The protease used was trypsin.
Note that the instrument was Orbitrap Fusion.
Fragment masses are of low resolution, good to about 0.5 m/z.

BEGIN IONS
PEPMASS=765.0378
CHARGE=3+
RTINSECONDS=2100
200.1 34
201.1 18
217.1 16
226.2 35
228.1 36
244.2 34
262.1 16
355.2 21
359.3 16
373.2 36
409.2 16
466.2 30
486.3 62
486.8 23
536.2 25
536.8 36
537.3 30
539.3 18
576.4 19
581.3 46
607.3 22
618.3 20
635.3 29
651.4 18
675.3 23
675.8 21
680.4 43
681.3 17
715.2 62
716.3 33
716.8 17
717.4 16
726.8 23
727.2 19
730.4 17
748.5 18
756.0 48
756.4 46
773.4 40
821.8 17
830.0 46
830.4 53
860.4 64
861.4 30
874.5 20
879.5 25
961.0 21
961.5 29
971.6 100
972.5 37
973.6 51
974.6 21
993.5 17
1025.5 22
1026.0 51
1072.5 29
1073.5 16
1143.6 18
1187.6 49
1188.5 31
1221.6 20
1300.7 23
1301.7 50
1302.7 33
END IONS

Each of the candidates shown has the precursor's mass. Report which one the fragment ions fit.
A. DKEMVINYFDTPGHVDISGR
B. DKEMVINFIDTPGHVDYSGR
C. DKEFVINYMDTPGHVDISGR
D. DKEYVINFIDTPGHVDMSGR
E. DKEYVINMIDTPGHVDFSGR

E, namely DKEYVINMIDTPGHVDFSGR. b and y ions with a match: 11 for A, 7 for B, 7 for C, 11 for D and 24 for E.

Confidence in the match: almost certain
Identified fragments:
| m/z | ion |
|---|---|
| 466.2 | y4 |
| 581.3 | y5 |
| 680.4 | y6 |
| 409.2 | y7(2+) |
| 874.5 | y8 |
| 971.6 | y9 |
| 486.3 | y9(2+) |
| 1072.5 | y10 |
| 536.8 | y10(2+) |
| 1187.6 | y11 |
| 1300.7 | y12 |
| 716.8 | y13(2+) |
| 773.4 | y14(2+) |
| 830.0 | y15(2+) |
| 879.5 | y16(2+) |
| 961.0 | y17(2+) |
| 1026.0 | y18(2+) |
| 726.8 | y19(3+) |
| 244.2 | b2 |
| 373.2 | b3 |
| 536.2 | b4 |
| 635.3 | b5 |
| 748.5 | b6 |
| 993.5 | b8 |
| 1221.6 | b10 |
| 226.2 | b2-18 |
| 355.2 | b3-18 |
| 618.3 | b5-17 |
| 681.3 | y6+i |
| 972.5 | y9+i |
| 1073.5 | y10+i |
| 1188.5 | y11+i |